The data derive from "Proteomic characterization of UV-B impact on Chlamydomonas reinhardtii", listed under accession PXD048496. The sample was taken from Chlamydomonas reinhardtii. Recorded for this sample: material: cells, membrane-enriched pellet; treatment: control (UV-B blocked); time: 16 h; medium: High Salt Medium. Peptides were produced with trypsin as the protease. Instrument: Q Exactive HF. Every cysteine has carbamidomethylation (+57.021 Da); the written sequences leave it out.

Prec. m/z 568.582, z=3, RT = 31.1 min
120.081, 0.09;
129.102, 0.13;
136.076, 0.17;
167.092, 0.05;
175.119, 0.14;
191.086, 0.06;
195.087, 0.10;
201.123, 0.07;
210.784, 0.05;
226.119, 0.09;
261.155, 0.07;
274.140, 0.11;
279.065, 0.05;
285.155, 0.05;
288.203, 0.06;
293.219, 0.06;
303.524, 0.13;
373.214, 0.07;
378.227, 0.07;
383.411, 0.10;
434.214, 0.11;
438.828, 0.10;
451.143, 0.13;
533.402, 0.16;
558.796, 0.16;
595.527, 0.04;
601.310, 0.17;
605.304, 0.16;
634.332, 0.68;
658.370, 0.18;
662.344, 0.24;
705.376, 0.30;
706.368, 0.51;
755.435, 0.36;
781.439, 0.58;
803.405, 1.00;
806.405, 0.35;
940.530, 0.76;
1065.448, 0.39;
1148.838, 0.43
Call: YGDDFDGQTASLCVR
Posterior probability: 90%
Modified residues: only the fixed ones
Molecular formula: C71H106N20O27S
Calculated mass: 1702.7257 Da
Cleavages seen: 6 of 14
Order taken from the database: Y1-D4, F5-Q8, S11-L12, C13-V14
Assignments: [(175.119, "y1"), (434.214, "y3"), (634.332, "y5"), (705.376, "y6"), (806.405, "y7"), (451.143, "b4"), (120.081, "immonium F"), (136.076, "immonium Y")]